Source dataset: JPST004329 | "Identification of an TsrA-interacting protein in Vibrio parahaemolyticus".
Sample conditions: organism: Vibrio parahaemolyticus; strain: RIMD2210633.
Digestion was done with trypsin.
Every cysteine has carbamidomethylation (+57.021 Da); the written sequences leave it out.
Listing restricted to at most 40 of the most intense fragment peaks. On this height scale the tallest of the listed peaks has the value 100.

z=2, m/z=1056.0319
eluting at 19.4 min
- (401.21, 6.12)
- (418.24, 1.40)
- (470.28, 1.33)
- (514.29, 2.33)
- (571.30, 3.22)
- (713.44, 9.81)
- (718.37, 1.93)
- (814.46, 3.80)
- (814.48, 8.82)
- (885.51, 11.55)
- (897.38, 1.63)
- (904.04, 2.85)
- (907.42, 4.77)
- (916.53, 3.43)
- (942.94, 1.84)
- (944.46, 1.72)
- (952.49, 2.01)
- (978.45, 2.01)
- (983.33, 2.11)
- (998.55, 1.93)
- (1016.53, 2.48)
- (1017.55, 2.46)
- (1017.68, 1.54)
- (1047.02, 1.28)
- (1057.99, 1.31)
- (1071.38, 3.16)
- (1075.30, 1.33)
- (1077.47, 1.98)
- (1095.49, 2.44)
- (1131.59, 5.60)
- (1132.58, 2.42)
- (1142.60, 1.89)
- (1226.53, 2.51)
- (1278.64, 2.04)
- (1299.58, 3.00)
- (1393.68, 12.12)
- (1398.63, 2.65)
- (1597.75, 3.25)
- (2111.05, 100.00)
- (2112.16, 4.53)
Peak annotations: 418.24 y4, 713.44 y7, 814.48 y8, 885.51 y9, 1131.59 y11, 1278.64 y12, 1393.68 y13, 1597.75 y15, 907.42 y17^2, 942.94 y18^2, 514.29 b5, 571.30 b6, 718.37 b7, 1095.49 b10, 1226.53 b11, 1398.63 b13, 401.21 y4-17, 998.55 y10-18, 1077.47 b10-18, 1047.02 precursor-18^2, 2111.05 precursor
Sequence: ILAESGFDFDMATPVVVSGR
Confidence: very strong, 99%
Modified residues: none; Error: +4.1 ppm; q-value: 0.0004; Observed mass: 2110.049 Da; Order not fixed by the main ion series: E4-S5, P14-V16, V17-R20